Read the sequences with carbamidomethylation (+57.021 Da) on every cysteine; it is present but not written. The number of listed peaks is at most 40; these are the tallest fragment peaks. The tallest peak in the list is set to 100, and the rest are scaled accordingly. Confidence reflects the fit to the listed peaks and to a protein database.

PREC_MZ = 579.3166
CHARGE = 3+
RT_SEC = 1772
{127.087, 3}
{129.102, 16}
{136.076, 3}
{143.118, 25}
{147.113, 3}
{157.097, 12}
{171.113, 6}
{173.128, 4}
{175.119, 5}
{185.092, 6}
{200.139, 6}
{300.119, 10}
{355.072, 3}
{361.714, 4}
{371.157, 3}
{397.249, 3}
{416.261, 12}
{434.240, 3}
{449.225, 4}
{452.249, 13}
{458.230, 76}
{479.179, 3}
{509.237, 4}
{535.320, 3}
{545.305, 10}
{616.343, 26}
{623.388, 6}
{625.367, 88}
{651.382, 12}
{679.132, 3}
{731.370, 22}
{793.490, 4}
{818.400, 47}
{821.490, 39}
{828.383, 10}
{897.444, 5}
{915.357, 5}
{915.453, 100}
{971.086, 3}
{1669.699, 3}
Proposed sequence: GIAKPTGPVPSDAELQR (prob. 99%)
Mods: none
Theoretical neutral mass: 1734.9264 Da
Precursor error: +0.9 ppm
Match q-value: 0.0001
Source protein: Ssr8013 protein (ssr8013, Q6ZE79)
Protein's organism: Synechocystis sp.
Residues the ladder does not order: G1-I2, A3-G7, L15-Q16
Peak annotations: 143.118 a2; 157.097 PS-CO internal; 171.113 b2; 175.119 y1; 185.092 PS internal; 200.139 AK internal; 300.119 PSD internal; 361.714 b8++; 371.157 PSDA internal; 416.261 y3; 449.225 y8-H2O++; 452.249 PTGPV internal; 458.230 y8++; 545.305 y4; 616.343 y5; 625.367 b7; 731.370 y6; 793.490 a9; 818.400 y7; 821.490 b9; 897.444 y8-H2O; 915.453 y8

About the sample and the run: Source organism: Synechocystis sp. PCC 6803 substr. GT-I. Proteins were cut into peptides with trypsin. MS2 spectra: HCD, acquired on Q Exactive HF.